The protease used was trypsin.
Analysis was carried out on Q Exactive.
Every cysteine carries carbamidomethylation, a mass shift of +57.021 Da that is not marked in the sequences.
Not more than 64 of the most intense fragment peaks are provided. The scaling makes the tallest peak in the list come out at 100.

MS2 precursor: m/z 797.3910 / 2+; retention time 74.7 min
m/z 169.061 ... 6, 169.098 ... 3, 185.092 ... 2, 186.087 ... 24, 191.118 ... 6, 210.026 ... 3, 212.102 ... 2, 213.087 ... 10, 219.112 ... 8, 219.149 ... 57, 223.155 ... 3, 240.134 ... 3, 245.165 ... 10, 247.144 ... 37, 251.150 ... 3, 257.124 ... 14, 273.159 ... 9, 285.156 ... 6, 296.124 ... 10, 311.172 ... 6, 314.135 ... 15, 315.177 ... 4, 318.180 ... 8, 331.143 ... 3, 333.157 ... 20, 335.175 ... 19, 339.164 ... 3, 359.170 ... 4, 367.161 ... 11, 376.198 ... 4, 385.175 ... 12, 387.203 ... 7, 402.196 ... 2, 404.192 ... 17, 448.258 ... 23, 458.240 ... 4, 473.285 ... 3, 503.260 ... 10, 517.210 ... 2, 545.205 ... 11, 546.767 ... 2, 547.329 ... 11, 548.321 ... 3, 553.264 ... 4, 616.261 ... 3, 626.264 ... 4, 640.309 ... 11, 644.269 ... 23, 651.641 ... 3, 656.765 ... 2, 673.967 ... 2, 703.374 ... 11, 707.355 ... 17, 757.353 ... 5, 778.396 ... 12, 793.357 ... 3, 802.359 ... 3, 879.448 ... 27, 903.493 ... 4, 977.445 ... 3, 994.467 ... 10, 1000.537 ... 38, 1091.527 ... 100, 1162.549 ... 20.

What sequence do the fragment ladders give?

The precursor at m/z 797.3910 with charge 2+ has a neutral mass of 1592.767 Da.

From the C-terminus, the y series, with water plus one proton (19.018) as its origin:
y ion 335.175: +316.157 = a stretch that the mass alone does not identify
y ion 448.258: +113.083 = L/I
y ion 547.329: +99.071 = V
y ion 707.355: +160.026 = C(+57.02)
y ion 778.396: +71.041 = A
y ion 879.448: +101.052 = T
y ion 994.467: +115.019 = D
y ion 1091.527: +97.060 = P
y ion 1162.549: +71.022 = A
From the last y ion to the intact peptide (MH+): 431.23 = a stretch that the mass alone does not identify

From the N-terminus, the b series, with one proton (1.007) as its origin:
b2 247.144: +246.137 = a gap consistent with F + V
b3 318.180: +71.036 = A
b5 503.260: +185.080 = a gap consistent with A + N, or G + Q

Between the cleavages of b 318.180 and y 1162.549, by the precursor mass: 114.05 = N

These singly charged ions give only part of the sequence: [246.137 Da]ANAPDTACVL[316.157 Da]. I and L are not distinguished.

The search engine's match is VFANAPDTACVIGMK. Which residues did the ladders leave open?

Gap 246.137 -> VF (246.137)
Gap 316.157 -> GMK (316.157)
Calculated mass 1592.769 Da; observed 1592.767 Da.

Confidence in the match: very high
Fragment assignments: {"335.175": "y3", "448.258": "y4", "547.329": "y5", "707.355": "y6", "778.396": "y7", "879.448": "y8", "994.467": "y9", "1091.527": "y10", "1162.549": "y11", "247.144": "b2", "318.180": "b3", "503.260": "b5", "977.445": "y9-17", "219.149": "a2", "169.098": "int AP", "185.092": "int PD-28", "186.087": "int AN", "191.118": "int FA-28", "213.087": "int PD", "219.112": "int FA", "257.124": "int ANA", "296.124": "int PDT-18", "314.135": "int PDT", "331.143": "int ACV", "333.157": "int FAN", "404.192": "int FANA", "545.205": "int PDTAC", "644.269": "int PDTACV"}